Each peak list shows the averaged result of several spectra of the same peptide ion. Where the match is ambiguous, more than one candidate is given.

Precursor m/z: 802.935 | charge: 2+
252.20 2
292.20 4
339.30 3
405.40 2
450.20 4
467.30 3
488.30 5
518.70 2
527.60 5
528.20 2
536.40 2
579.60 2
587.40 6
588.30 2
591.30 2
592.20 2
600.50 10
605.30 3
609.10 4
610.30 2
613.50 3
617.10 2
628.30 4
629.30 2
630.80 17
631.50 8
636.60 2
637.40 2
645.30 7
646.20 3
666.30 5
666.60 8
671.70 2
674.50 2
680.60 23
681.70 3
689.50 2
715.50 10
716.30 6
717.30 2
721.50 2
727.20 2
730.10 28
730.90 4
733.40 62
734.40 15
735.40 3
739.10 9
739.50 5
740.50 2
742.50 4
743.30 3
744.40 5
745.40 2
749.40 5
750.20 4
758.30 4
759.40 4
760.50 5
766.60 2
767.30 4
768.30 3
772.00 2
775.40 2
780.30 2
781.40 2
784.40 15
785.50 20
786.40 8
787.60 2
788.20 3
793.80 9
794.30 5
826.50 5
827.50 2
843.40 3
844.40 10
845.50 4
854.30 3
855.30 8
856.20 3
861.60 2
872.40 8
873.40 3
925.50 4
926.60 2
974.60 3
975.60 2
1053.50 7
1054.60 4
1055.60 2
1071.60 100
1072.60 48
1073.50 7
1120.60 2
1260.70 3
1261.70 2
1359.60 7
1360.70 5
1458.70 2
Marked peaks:
mz,ion
733.40,y7
974.60,y9
1071.60,y10
600.50,y11²⁺
744.40,b6
872.40,b7
1260.70,b11
630.80,b11²⁺
1359.60,b12
680.60,b12²⁺
1458.70,b13
730.10,b13²⁺
854.30,b7-H2O
855.30,b7-NH3
844.40,y8-NH3 or a7
793.80,p-H2O²⁺
734.40,y7 M+1
745.40,b6 M+1
856.20,b7-NH3 M+1
873.40,b7 M+1
975.60,y9 M+1
1072.60,y10 M+1
1261.70,b11 M+1
1360.70,b12 M+1
Proposed sequence: C[+39.9949]VYKPLQPGPHVVK (prob. 0.99)
Modifications: cyclised carbamidomethylation on C1
Calculated monoisotopic mass: 1603.8545 Da
Matched intensity: 56%
Bond coverage: 8 of 13
Order taken from the database: C1-Y3, P8-H11

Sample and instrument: Taxon: Rattus norvegicus. Note that fragmentation was by CID. Fragment m/z values are accurate only to about 0.5.